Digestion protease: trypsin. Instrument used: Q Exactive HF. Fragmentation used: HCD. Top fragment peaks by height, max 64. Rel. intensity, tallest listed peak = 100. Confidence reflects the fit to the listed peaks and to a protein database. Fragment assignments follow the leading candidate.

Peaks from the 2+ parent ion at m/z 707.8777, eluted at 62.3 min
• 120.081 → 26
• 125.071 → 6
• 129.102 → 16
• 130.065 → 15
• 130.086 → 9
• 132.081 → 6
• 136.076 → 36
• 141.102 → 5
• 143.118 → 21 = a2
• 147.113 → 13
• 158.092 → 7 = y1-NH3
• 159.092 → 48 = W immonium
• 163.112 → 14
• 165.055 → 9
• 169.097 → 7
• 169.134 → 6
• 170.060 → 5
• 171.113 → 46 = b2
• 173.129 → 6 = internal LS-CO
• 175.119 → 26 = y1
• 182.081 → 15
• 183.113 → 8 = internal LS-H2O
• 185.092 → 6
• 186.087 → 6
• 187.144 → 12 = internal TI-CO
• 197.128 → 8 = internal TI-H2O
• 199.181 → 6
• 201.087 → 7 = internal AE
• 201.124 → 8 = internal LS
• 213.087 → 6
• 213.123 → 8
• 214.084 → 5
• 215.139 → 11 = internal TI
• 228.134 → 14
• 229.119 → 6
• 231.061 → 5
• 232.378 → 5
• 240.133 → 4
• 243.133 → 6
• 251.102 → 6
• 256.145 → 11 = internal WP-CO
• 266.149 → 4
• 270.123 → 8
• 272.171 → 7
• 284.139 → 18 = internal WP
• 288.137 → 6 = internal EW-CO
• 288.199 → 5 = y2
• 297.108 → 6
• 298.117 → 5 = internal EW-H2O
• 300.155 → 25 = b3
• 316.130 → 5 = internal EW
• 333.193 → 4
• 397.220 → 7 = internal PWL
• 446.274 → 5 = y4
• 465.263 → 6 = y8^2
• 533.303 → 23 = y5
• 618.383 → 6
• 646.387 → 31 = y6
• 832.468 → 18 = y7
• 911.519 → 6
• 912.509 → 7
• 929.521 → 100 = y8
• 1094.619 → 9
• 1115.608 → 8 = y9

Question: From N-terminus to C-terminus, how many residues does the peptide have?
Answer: Length: 12 residues.

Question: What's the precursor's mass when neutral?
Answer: Neutral mass: 1413.741 Da; formula: (m/z − 1.00728) × 2.

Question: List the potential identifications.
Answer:
1. VAEWPWLSGTIR (0.99)

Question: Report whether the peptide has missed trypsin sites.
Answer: No missed sites.

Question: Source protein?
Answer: Lysine-specific demethylase 3A (KDM3A, Q9Y4C1), residues 38 to 49.